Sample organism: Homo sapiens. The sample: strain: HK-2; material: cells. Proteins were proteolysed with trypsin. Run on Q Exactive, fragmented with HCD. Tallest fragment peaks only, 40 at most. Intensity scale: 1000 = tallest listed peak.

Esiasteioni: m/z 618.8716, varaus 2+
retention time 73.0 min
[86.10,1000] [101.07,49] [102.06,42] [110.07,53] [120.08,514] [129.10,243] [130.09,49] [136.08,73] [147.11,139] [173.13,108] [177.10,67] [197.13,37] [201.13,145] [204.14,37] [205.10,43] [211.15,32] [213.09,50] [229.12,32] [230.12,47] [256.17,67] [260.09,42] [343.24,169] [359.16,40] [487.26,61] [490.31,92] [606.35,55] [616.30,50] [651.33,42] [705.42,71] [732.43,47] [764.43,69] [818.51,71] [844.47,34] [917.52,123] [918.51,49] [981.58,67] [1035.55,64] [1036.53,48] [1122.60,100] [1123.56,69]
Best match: AAIYLVTSLASK
Match probability: 99%
Molecular formula: C57H97N13O17
Monoisotopic mass: 1235.7125 Da
Explained intensity: 45%
Bonds covered: 6 of 11
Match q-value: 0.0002
Source protein: Exportin-2 (CSE1L, P55060)
Residues: 429-440
Specificity: one end was not made by the enzyme
Order not fixed by the main ion series: A1-I3, S8-S11
Fragment annotation: 147.11 is y1; 606.35 is y6; 705.42 is y7; 818.51 is y8; 981.58 is y9; 256.17 is b3; 732.43 is b7; 129.10 is y1-H2O; 130.09 is y1-NH3; 86.10 is L/I immonium; 136.08 is Y immonium